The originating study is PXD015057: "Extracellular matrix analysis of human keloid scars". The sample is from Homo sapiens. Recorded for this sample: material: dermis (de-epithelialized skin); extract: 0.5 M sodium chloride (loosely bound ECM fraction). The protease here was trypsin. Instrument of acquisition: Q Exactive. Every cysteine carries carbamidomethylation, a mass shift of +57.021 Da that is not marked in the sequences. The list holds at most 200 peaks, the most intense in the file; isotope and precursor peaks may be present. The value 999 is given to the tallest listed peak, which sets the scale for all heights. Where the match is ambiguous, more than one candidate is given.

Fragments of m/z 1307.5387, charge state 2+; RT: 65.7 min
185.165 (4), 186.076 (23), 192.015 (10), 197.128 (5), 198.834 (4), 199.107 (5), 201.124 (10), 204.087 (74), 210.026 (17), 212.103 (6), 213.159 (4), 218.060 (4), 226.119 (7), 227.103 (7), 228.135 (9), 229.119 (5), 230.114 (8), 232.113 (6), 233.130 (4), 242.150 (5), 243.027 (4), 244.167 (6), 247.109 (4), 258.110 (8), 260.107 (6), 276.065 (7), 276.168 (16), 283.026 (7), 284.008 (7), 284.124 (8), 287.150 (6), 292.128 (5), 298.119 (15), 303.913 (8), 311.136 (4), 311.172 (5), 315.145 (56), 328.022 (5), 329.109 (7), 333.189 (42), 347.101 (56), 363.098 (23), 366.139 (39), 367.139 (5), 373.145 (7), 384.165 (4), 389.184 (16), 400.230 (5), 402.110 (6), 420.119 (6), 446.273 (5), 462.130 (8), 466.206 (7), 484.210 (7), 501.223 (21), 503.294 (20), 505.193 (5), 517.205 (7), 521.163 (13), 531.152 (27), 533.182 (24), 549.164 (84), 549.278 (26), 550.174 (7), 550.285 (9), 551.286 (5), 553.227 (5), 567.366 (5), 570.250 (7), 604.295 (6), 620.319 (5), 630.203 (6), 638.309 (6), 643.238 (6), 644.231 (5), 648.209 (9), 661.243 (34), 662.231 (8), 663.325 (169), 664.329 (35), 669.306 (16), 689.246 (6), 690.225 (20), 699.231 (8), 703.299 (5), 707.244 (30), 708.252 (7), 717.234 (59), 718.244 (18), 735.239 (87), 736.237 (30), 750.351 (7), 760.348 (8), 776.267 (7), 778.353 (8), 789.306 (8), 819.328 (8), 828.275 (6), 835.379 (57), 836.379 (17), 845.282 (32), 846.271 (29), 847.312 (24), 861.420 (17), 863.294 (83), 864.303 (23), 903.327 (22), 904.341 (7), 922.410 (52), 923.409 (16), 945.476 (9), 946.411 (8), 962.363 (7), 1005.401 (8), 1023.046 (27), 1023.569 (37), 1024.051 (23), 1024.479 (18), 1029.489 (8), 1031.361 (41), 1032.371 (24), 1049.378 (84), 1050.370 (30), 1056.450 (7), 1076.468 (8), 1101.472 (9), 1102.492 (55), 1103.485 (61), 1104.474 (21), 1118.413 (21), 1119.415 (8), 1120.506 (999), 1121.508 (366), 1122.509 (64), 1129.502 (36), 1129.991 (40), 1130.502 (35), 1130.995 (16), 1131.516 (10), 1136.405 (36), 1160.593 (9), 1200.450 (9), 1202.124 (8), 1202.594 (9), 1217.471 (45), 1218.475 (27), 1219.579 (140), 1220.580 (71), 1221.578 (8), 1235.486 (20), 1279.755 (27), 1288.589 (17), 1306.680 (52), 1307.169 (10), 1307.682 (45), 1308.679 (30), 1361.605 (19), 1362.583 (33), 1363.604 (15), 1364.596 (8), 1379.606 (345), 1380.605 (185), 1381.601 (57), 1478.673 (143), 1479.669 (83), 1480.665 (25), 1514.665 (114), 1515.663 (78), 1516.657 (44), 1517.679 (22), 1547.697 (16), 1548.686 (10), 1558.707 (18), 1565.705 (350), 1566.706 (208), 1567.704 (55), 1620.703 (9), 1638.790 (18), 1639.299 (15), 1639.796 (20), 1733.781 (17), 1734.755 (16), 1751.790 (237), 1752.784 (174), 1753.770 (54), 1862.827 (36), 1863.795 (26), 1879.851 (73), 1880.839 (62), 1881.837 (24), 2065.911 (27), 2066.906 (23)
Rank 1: SDCGEWQWSVCVPTSGDCGLGTR 99%
Formula: C107H160N32O39S3 | Precursor error: -2.1 ppm | Bonds covered: 18 of 22 | Protein's organism: Homo sapiens | Precursor neutral mass: 2613.063 Da | Residues whose order the peaks leave open: S1-C3, P13-T14, T22-R23
Matched peaks:
mz,ion
276.17,y2
333.19,y3
446.27,y4
503.29,y5
663.33,y6
778.35,y7
835.38,y8
922.41,y9
1120.51,y11
1219.58,y12
1379.61,y13
1478.67,y14
1565.71,y15
1751.79,y16
1879.85,y17
2065.91,y18
363.10,b3
420.12,b4
549.16,b5
735.24,b6
863.29,b7
1049.38,b8
1136.41,b9
1235.49,b10
760.35,y7-H2O
1102.49,y11-H2O
1103.49,y11-NH3
1361.61,y13-H2O
1362.58,y13-NH3
1547.70,y15-H2O
1733.78,y16-H2O
1734.76,y16-NH3
1862.83,y17-NH3
402.11,b4-H2O
531.15,b5-H2O
717.23,b6-H2O
845.28,b7-H2O
846.27,b7-NH3
1031.36,b8-H2O
1118.41,b9-H2O
1217.47,b10-H2O
707.24,a6
197.13,int. VP
199.11,int. PT
218.06,int. CG
228.14,int. GLG
232.11,int. VC-CO
260.11,int. VC
276.07,int. DC
287.15,int. WQ-CO
315.15,int. WQ
347.10,int. CGE
462.13,int. DCGE
501.22,int. WQW
533.18,int. CGEW
664.33,y6 M+1
708.25,a6 M+1
736.24,b6 M+1
836.38,y8 M+1
864.30,b7 M+1
923.41,y9 M+1
1032.37,b8-H2O M+1
1119.42,b9-H2O M+1
1121.51,y11 M+1
1122.51,y11 M+2
1218.48,b10-H2O M+1
1220.58,y12 M+1
1221.58,y12 M+2
1380.61,y13 M+1
1381.60,y13 M+2
1479.67,y14 M+1
1480.67,y14 M+2
1566.71,y15 M+1
1567.70,y15 M+2
1752.78,y16 M+1
1880.84,y17 M+1
1881.84,y17 M+2
2066.91,y18 M+1